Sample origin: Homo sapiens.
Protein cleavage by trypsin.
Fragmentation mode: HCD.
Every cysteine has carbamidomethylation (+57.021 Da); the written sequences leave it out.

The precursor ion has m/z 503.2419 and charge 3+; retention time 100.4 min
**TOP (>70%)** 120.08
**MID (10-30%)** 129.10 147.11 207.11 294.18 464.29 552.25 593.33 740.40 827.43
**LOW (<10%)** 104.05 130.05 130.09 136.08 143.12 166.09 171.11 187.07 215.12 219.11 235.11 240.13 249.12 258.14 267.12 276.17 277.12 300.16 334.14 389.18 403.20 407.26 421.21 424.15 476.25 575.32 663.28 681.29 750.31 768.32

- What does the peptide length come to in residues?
  The peptide is 12 residues long.

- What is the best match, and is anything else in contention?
  KEYMESFEGIFK
Certainty: 99%

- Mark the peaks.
  104.05 is imm M; 120.08 is imm F; 129.10 is y1-H2O; 130.09 is y1-NH3; 136.08 is imm Y; 143.12 is int. GI-CO; 147.11 is y1; 171.11 is int. GI; 187.07 is int. EG; 207.11 is int. SF-CO; 235.11 is int. SF; 240.13 is b2-H2O; 249.12 is int. FE-CO; 258.14 is b2; 276.17 is y2-H2O; 277.12 is int. FE; 294.18 is y2; 300.16 is int. EGI; 334.14 is int. FEG; 403.20 is b3-H2O; 407.26 is y3; 421.21 is b3; 424.15 is int. EYM; 464.29 is y4; 552.25 is b4; 575.32 is y5-H2O; 593.33 is y5; 663.28 is b5-H2O; 681.29 is b5; 740.40 is y6; 750.31 is b6-H2O; 768.32 is b6; 827.43 is y7

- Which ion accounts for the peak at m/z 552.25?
  The ion b4 accounts for m/z 552.25: the first 4 residues (KEYM), charge 1+.